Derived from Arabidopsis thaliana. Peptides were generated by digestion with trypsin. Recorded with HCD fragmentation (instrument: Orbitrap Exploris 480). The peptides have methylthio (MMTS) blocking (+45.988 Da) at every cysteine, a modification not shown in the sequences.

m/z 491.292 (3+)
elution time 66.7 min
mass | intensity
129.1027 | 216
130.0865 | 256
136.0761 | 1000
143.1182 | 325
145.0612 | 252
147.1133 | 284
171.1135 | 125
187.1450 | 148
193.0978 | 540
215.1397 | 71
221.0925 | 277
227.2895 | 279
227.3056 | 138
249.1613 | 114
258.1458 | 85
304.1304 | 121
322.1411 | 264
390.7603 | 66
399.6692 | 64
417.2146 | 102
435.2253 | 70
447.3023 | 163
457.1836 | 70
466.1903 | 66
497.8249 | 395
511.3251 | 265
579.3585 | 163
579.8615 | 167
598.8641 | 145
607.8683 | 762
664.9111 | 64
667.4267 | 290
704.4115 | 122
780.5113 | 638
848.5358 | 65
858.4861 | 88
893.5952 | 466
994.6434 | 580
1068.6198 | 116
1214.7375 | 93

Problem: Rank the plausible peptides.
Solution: SGLGYTIIRPGPLK, confident

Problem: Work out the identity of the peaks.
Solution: y1 = 147.11 | y5 = 511.33 | y6 = 667.43 | y7 = 780.51 | y7²⁺ = 390.76 | y8 = 893.60 | y8²⁺ = 447.30 | y9 = 994.64 | y9²⁺ = 497.82 | y10²⁺ = 579.36 | y11 = 1214.74 | y11²⁺ = 607.87 | b2 = 145.06 | b3 = 258.15 | y1-H2O = 129.10 | y1-NH3 = 130.09 | y11-H2O²⁺ = 598.86 | internal GL-CO = 143.12 | internal GL = 171.11 | internal TI-CO = 187.15 | internal GY-CO = 193.10 | internal TI = 215.14 | internal GY = 221.09 | internal GYT-H2O = 304.13 | internal GYT = 322.14 | internal LGYT = 435.23 | immonium Y = 136.08 | y10²⁺+i = 579.86

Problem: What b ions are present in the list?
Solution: b2 and b3.

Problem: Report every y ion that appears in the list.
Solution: y1, y5, y6, y7, y8, y9, y10 and y11.

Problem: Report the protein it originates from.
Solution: Protein HIGH CHLOROPHYLL FLUORESCENCE PHENOTYPE 173, chloroplastic (HCF173, Q8W4D6), residues 501 to 514 (shared; other genes: 3).